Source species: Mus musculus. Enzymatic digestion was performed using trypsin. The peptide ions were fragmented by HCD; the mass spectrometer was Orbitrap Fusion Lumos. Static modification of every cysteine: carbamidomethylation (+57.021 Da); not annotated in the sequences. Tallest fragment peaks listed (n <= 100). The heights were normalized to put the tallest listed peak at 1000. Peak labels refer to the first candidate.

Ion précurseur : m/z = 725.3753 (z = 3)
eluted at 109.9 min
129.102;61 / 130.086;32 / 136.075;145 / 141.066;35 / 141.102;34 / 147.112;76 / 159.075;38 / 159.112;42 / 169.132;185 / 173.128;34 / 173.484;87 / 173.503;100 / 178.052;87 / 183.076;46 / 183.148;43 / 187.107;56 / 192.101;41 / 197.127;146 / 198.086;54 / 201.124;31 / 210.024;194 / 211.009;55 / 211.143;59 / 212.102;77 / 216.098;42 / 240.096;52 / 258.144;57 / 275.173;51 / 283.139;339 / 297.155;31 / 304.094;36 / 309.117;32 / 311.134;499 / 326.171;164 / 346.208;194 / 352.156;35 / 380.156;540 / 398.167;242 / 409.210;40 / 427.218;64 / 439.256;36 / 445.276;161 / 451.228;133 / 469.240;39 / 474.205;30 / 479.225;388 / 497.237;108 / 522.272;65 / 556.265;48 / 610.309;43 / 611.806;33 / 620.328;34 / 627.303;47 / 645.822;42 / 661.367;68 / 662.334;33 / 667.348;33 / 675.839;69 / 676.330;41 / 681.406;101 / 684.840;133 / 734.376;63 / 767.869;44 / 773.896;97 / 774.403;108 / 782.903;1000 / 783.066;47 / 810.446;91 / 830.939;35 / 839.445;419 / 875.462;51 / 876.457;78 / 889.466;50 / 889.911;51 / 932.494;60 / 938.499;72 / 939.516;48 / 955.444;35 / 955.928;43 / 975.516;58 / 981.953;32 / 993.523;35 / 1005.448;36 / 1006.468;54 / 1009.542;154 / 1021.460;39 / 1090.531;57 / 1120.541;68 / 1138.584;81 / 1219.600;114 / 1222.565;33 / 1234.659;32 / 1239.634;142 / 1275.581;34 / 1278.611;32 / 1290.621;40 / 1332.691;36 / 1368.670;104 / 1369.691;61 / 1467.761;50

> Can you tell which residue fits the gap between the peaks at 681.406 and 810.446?
The two peaks differ by 129.040; this matches glutamate (E), residue mass 129.043.

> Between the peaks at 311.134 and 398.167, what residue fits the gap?
The difference is 87.033, which corresponds to serine (S), residue mass 87.032.

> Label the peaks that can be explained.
[(782.903, "y(14)++"), (380.156, "b(5)-H2O"), (311.134, "b(4)"), (839.445, "y(15)++"), (479.225, "b(6)-H2O"), (283.139, "a(4)"), (398.167, "b(5)"), (346.208, "y(3)"), (169.132, "int PV-CO"), (326.171, "int PVE"), (445.276, "y(4)"), (1009.542, "y(9)"), (197.127, "int PV"), (1239.634, "y(11)"), (684.840, "y(12)++"), (1219.600, "b(13)-NH3"), (774.403, "y(14)-H2O++ 13C"), (497.237, "b(6)"), (1368.670, "y(12)"), (681.406, "y(6)"), (773.896, "y(14)-H2O++"), (810.446, "y(7)"), (1138.584, "y(10)"), (212.102, "a(3)"), (147.112, "y(1)"), (938.499, "y(8)"), (675.839, "y(12)-H2O++"), (427.218, "int PVET"), (734.376, "y(13)++"), (129.102, "y(1)-H2O"), (932.494, "y(17)++"), (211.143, "int LP"), (258.144, "y(2)-NH3"), (187.107, "int SV"), (198.086, "int GAS-H2O"), (240.096, "b(3)"), (275.173, "y(2)"), (1467.761, "y(13)"), (556.265, "int PVETE"), (183.076, "b(2)"), (183.148, "int LP-CO"), (159.112, "int SV-CO"), (216.098, "int GAS"), (676.330, "y(12)-NH3++"), (469.240, "a(6)"), (159.075, "int AS"), (439.256, "int LPVE"), (141.066, "int AS-H2O"), (830.939, "y(15)-NH3++"), (620.328, "y(11)++"), (611.806, "y(11)-NH3++"), (130.086, "y(1)-NH3")]

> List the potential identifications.
* (-17.03)-QAGASVLPVETEAQEHVVAQK, probability 99%

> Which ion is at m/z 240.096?
That peak, m/z 240.096, is b(3): the first 3 residues (QAG), charge 1+.